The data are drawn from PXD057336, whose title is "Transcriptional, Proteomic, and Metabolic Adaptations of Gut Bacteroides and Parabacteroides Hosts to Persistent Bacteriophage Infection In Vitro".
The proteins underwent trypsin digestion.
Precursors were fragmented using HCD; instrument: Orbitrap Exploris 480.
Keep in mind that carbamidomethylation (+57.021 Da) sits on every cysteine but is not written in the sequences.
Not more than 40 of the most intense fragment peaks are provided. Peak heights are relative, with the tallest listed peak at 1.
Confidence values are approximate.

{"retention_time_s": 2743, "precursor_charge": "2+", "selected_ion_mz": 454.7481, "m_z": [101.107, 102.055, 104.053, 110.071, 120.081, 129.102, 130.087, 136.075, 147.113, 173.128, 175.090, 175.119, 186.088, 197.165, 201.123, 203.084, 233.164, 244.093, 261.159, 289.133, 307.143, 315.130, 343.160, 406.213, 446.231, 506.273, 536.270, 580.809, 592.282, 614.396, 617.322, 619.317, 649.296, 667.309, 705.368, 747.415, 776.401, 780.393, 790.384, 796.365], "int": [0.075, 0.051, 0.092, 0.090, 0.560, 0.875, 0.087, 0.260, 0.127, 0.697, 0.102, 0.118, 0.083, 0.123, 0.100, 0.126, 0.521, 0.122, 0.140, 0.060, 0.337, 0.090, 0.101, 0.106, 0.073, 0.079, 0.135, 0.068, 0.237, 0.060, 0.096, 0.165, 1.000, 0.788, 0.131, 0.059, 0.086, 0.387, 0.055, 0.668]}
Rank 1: KIMMMVR
Estimated confidence: 95%
Not ruled out: -
Modified residues: none
Molecular formula: C38H73N11O8S3
Precursor error: +1.2 ppm
Explained intensity: 18%
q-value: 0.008
Precursor neutral mass: 907.482 Da
Order not shown by the fragments: M4-V6
Annotated peaks:
m/z 175.119: y(1) +R
m/z 536.270: y(4) +MMV
m/z 667.309: y(5) +M
m/z 780.393: y(6) +I
m/z 101.107: a(1)
m/z 446.231: prec-17(2+)
m/z 104.053: imm. M